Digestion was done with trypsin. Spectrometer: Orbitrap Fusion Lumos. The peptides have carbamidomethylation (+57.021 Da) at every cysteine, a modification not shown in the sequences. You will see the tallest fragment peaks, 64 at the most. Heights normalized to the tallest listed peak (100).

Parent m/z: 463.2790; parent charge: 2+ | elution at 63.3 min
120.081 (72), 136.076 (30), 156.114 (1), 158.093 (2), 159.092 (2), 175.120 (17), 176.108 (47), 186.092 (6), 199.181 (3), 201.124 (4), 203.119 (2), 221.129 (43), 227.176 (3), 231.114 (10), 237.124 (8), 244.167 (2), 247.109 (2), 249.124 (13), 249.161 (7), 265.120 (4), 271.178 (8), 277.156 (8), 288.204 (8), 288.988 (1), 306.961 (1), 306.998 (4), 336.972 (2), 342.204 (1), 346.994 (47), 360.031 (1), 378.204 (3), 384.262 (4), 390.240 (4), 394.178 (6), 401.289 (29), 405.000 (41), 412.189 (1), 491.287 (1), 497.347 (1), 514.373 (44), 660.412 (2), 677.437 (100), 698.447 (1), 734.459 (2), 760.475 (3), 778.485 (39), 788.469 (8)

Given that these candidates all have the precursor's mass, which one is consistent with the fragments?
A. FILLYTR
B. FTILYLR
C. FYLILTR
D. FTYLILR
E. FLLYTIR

D. How many b and y ions match? 2 for A, 5 for B, 2 for C, 8 for D and 3 for E.

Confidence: 0.99
Fragment matches:
| m/z | ion |
|---|---|
| 677.437 | y5 |
| 120.081 | imm. F |
| 514.373 | y4 |
| 221.129 | a2 |
| 778.485 | y6 |
| 136.076 | imm. Y |
| 401.289 | y3 |
| 175.120 | y1 |
| 249.124 | b2 |
| 231.114 | b2-18 |
| 271.178 | y2-17 |
| 237.124 | int. TY-28 |
| 288.204 | y2 |
| 277.156 | int. YL |
| 249.161 | int. YL-28 |
| 394.178 | b3-18 |
| 384.262 | y3-17 |
| 390.240 | int. YLI |
| 265.120 | int. TY |
| 378.204 | int. TYL |
| 227.176 | int. LI |
| 760.475 | y6-18 |
| 199.181 | int. LI-28 |
| 660.412 | y5-17 |
| 247.109 | int. TY-18 |
| 158.093 | y1-17 |
| 497.347 | y4-17 |
| 491.287 | int. TYLI |
| 412.189 | b3 |